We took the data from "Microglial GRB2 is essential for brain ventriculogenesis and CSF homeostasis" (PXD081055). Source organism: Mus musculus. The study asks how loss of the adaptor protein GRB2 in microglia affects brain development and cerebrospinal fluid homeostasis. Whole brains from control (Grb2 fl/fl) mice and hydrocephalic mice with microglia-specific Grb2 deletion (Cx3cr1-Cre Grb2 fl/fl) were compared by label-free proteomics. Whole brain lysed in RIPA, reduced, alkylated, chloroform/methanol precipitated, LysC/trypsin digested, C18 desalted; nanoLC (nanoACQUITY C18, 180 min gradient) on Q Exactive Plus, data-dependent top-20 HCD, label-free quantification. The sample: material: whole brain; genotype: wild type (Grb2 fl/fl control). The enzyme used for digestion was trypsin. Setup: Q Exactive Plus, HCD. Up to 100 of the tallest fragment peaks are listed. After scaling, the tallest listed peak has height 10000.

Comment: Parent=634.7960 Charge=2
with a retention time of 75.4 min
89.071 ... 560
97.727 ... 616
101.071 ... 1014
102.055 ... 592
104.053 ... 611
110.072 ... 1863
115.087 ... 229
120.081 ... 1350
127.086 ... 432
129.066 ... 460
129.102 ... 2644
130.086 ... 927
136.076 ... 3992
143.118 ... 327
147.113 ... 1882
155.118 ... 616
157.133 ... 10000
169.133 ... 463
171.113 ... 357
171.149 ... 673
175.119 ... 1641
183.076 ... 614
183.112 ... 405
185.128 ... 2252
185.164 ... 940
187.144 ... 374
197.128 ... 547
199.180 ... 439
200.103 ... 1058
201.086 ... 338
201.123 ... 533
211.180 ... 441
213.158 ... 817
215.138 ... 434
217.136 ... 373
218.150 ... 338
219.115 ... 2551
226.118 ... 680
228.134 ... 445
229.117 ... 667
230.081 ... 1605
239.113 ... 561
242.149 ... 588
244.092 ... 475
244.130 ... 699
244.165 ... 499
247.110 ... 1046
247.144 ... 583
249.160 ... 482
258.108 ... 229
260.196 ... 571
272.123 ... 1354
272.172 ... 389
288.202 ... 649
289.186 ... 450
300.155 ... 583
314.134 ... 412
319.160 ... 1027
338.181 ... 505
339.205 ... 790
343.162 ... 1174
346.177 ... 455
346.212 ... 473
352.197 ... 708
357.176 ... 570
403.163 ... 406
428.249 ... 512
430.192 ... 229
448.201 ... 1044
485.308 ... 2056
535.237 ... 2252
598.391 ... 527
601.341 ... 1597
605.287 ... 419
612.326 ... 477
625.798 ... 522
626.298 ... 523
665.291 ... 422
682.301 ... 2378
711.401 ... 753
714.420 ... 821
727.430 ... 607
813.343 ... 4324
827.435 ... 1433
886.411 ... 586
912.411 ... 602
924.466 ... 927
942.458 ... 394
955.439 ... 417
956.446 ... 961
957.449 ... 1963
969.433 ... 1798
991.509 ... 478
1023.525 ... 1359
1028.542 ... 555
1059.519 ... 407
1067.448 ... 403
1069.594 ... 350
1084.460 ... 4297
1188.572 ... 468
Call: AIDGVMFSEGDK - 99%
Elemental formula: C54H85N13O20S; Monoisotopic mass: 1267.5755 Da; Bond coverage: 9 of 11; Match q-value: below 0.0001; Precursor neutral mass: 1267.577 Da; Residues the ladder does not order: A1-I2, G10-D11
Fragment ions: 147.11 is y(1), 319.16 is y(3), 448.20 is y(4), 535.24 is y(5), 682.30 is y(6), 813.34 is y(7), 912.41 is y(8), 969.43 is y(9), 1084.46 is y(10), 185.13 is b(2), 300.16 is b(3), 357.18 is b(4), 129.10 is y(1)-H2O, 130.09 is y(1)-NH3, 244.13 is y(2)-H2O, 430.19 is y(4)-H2O, 157.13 is a(2), 272.12 is int. DGV, 403.16 is int. DGVM, 102.06 is immonium E, 104.05 is immonium M, 120.08 is immonium F
Probably mixed in: AQENVELPQLK, 2+, precursor 634.85. Ions: 200.10 is b(2), 260.20 is y(2), 485.31 is y(4), 598.39 is y(5), 727.43 is y(6), 1069.59 is y(9)